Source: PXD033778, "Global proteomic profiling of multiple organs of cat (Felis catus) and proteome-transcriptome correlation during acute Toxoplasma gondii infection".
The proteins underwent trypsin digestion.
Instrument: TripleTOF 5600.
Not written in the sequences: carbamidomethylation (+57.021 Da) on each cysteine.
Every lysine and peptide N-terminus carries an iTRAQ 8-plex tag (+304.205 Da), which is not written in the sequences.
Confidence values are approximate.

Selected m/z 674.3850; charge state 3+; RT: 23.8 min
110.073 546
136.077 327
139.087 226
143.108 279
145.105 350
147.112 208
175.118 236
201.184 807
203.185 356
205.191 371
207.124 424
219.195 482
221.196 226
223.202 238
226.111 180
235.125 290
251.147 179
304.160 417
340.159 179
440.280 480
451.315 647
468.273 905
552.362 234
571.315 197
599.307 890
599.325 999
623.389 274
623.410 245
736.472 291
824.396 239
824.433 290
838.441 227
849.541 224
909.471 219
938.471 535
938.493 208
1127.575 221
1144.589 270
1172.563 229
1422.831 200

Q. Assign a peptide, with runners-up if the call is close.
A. YMPQNPHIIATK (prob. 0.99)

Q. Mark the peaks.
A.
599.325	b2
468.273	b1
451.315	y1
110.073	H immonium
938.471	b5
440.280	a1
136.077	Y immonium
824.433	b4
1144.589	a7
623.410	y3
552.362	y2
1172.563	b7
1422.831	y10
571.315	a2
251.147	internal-HI
340.159	internal-PQN

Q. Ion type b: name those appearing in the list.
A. b1, b2, b4, b5 and b7.

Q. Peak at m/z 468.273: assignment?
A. For m/z 468.273, the assignment is b1: the first residue (Y), charge 1+.